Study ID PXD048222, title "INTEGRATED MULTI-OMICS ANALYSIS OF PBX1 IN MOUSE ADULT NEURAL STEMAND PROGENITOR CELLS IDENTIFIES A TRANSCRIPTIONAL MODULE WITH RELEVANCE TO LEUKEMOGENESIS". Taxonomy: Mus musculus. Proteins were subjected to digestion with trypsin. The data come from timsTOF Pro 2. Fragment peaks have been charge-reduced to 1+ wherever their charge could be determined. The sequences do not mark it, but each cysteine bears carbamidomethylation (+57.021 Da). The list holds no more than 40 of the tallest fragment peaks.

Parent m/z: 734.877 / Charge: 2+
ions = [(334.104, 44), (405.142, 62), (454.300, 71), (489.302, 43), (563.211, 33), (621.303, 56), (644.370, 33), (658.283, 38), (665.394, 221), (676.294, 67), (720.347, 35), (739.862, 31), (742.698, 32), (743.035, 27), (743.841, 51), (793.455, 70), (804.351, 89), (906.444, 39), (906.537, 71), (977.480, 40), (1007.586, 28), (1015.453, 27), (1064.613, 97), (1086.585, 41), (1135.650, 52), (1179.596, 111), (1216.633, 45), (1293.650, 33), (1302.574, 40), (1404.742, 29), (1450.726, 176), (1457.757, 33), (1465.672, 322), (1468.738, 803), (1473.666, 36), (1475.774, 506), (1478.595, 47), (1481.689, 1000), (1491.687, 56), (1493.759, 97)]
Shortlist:
1. M(ox)DAAGTLQPNPPLK, 99%
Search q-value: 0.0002; From protein: TNF receptor-associated factor 3 (Traf3, Q60803); Residues: 7-20; Order taken from the database: M1-A3, P9-N10, P11-K14
What each peak is: 334.104 [b3+], 405.142 [b4+], 454.300 [y4+], 563.211 [b6+], 658.283 [b7-H2O+], 665.394 [y6+], 676.294 [b7+], 793.455 [y7+], 804.351 [b8+], 906.537 [y8+], 1007.586 [y9+], 1015.453 [b10+], 1064.613 [y10+], 1135.650 [y11+], 1468.738 [p+]